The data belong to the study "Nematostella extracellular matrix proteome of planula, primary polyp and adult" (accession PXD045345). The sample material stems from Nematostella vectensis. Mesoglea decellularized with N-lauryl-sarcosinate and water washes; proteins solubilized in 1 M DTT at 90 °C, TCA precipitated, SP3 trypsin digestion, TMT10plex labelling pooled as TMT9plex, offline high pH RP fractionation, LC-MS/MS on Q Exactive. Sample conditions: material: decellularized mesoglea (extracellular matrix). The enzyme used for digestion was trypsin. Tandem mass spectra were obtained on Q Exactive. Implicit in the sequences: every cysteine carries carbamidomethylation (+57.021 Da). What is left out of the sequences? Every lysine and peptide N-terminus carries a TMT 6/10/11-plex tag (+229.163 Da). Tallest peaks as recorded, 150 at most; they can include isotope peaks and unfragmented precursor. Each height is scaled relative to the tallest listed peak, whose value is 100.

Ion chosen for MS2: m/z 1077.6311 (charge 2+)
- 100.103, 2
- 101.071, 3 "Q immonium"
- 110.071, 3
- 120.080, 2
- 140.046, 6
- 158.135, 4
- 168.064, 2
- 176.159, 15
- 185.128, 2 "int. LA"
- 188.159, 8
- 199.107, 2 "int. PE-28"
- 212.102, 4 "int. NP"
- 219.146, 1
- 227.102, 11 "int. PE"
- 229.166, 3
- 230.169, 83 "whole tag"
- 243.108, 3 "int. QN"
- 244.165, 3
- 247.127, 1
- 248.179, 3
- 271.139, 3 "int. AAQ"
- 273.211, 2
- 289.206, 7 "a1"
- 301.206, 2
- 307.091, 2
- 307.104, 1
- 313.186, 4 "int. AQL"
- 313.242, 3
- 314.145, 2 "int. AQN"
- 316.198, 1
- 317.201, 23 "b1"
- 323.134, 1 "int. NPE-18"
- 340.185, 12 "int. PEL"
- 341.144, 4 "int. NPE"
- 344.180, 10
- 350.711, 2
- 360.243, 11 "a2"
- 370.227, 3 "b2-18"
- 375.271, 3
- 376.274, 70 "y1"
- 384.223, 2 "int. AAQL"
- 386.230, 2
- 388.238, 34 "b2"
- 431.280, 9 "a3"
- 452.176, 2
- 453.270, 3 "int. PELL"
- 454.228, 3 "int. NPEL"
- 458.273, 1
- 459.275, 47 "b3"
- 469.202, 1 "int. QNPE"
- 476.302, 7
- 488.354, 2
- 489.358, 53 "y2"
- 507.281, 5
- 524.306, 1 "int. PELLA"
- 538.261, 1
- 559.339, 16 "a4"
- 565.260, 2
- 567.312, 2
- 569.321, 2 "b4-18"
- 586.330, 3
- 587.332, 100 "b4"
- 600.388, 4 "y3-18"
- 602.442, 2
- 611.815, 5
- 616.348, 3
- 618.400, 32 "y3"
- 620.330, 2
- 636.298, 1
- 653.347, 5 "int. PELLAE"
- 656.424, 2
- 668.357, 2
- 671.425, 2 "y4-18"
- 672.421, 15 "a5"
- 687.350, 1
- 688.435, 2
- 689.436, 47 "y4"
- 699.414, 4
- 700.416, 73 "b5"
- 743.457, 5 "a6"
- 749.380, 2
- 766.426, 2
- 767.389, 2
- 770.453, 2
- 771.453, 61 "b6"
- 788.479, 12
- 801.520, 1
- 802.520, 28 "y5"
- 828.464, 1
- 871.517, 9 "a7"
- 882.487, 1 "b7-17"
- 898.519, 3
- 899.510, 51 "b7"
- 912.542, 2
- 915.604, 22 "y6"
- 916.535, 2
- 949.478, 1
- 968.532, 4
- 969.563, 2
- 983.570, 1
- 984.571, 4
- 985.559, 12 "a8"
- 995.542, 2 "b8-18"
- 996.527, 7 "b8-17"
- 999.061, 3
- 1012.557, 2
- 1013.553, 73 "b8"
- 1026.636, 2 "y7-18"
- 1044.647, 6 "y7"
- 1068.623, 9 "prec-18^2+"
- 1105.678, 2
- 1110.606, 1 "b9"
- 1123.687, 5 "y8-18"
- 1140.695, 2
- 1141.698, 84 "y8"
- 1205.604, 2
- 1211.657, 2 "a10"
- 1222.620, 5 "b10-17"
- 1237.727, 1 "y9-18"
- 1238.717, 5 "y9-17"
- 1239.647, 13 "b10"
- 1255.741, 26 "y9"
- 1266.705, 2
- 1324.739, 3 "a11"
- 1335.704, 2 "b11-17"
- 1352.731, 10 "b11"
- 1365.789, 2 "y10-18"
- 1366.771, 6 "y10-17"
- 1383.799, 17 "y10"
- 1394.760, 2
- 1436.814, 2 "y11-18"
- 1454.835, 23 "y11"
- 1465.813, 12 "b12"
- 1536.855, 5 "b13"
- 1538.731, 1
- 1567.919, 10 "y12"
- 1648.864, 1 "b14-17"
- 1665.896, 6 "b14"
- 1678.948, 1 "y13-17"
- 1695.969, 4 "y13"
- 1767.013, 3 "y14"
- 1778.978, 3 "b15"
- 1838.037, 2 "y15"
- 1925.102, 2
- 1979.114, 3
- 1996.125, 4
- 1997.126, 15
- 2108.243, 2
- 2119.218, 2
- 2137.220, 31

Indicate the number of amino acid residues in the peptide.
It has 16 residues.

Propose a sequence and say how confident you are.
SAAQLAQNPELLAELK
Assignment confidence: near certain
Alternatives: none close

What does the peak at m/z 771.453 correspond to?
At m/z 771.453 the ion is b6, which denotes the first 6 residues (SAAQLA), charge 1+.

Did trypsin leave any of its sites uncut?
No.

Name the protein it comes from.
ZZ-type domain-containing protein (NEMVEDRAFT_v1g85254, A7RKW6), residues 453 to 468.